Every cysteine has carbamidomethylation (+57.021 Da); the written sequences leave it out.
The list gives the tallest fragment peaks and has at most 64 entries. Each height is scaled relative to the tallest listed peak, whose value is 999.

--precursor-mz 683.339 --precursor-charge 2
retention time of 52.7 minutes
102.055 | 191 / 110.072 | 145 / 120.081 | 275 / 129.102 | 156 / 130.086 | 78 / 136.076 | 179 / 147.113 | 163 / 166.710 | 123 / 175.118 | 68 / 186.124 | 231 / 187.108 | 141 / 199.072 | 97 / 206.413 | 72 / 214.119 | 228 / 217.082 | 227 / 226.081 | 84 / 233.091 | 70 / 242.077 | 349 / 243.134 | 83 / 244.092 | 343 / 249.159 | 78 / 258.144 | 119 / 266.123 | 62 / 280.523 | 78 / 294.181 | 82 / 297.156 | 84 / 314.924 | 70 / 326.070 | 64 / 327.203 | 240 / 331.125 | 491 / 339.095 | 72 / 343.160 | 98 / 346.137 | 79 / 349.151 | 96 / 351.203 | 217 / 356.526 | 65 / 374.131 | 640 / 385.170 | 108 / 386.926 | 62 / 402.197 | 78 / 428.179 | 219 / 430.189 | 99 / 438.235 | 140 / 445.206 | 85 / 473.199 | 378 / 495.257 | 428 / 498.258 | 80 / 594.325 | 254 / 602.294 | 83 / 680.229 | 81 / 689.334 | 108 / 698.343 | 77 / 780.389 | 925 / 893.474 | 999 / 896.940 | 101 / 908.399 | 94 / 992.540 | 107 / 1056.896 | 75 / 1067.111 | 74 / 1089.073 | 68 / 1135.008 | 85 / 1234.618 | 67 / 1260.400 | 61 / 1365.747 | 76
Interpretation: (carb)-SENVLGEVGSGFK (0.99)
Modified residues: carbamylation on the N-terminus | Elemental formula: C58H92N16O22 | Monoisotopic mass: 1364.6572 Da | Neutral mass: 1364.663 Da
Peak assignments: {"immonium E": 102.055, "immonium F": 120.081, "y1-H2O": 129.102, "y1-NH3": 130.086, "y1": 147.113, "NV-CO internal": 186.124, "NV internal": 214.119, "EN-H2O internal": 226.081, "b2-H2O": 242.077, "EN internal": 244.092, "y2": 294.181, "NVL internal": 327.203, "ENV internal": 343.160, "a3": 346.137, "GSGF internal": 349.151, "y3": 351.203, "b3": 374.131, "y4": 438.235, "a4": 445.206, "b4": 473.199, "y5": 495.257, "y6": 594.325, "y8": 780.389, "y9": 893.474, "y10": 992.540}

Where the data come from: Source organism: Homo sapiens. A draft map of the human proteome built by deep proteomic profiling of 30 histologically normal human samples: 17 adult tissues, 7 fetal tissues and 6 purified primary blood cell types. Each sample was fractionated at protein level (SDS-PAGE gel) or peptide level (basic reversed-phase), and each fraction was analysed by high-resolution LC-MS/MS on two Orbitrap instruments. The sample: clinical group: histologically normal; time: adult; material: lung; extract: basic reversed-phase peptide fractionation; method: basic reversed-phase fractionation, LTQ Orbitrap Velos; fraction: 05. Fragmentation method: HCD.